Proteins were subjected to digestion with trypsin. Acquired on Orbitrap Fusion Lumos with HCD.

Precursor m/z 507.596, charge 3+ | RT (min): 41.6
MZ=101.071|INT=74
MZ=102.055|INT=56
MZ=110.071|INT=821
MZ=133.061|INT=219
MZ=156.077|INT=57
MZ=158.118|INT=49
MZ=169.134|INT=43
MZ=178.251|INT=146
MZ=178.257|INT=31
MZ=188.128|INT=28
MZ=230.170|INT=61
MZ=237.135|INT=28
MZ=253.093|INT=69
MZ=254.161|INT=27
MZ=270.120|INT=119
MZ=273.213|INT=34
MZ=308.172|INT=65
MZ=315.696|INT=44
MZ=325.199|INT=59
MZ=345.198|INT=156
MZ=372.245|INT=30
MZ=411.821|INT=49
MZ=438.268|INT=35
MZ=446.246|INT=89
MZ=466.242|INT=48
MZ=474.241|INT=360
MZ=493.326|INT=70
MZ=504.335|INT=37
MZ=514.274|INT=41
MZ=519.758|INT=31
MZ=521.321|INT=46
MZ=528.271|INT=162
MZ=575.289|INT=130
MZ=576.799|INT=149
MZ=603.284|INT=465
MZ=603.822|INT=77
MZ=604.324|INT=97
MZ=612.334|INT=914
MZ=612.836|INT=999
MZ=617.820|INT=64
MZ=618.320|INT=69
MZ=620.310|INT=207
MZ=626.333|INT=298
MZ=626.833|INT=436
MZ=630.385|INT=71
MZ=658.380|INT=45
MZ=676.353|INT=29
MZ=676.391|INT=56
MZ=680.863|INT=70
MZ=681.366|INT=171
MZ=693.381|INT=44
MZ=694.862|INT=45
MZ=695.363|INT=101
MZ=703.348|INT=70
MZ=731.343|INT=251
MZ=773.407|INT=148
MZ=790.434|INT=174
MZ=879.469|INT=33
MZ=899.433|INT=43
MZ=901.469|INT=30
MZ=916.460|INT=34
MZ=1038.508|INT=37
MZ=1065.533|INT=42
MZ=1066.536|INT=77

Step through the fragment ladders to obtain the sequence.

Precursor record: m/z 507.596 | charge 3+ | neutral mass 1519.766 Da.

y series, read from the C-terminus, starting from water plus a proton (19.018):
y1 133.061: +114.043 = N
y2 270.120: +137.059 = H
y4 466.242: +196.122 = a gap that could be P + V
y6 693.381: +227.139 = a gap that could be A + R, or L/I + N, or Q + V
y7 790.434: +97.053 = P
From the final y ion to the whole peptide (MH+): 730.34 = a gap of unknown composition

b fragments, read from the N-terminus, starting with one proton (1.007):
b1 345.198: +344.191 = D with the terminal +229.16
b2 474.241: +129.043 = E
b3 603.284: +129.043 = E
b4 731.343: +128.059 = Q
b6 899.433: +168.090 = a gap that could be A + P

From b 899.433, y 693.381 and the neutral mass: 71.03 = A
From b 899.433, y 466.242 and the neutral mass: 156.11 = R

Reading, N- to C-terminus: [TMT6plex]-DEEQPAR{196.122}HN (unresolved stretches are given as masses).

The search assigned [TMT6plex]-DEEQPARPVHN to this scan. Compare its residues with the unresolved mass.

196.122 Da is PV, whose residues add up to 196.121.
Peptide mass: 1519.758 Da (calculated).

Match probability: 99%
Identified fragments: 133.061 is y1, 270.120 is y2, 466.242 is y4, 693.381 is y6, 790.434 is y7, 345.198 is b1, 474.241 is b2, 603.284 is b3, 731.343 is b4, 899.433 is b6, 528.271 is b7++, 576.799 is b8++, 626.333 is b9++, 694.862 is b10++, 253.093 is y2-NH3, 676.353 is y6-NH3, 773.407 is y7-NH3, 901.469 is y8-NH3, 1038.508 is b7-NH3, 519.758 is b7-NH3++, 617.820 is b9-NH3++, 446.246 is a2, 575.289 is a3, 703.348 is a4, 237.135 is int VH, 254.161 is int RP, 325.199 is int PAR, 521.321 is int PARPV, 658.380 is int PARPVH, 101.071 is imm Q, 102.055 is imm E, 110.071 is imm H, 230.170 is whole tag, 618.320 is b9-NH3++ 13C, 626.833 is b9++ 13C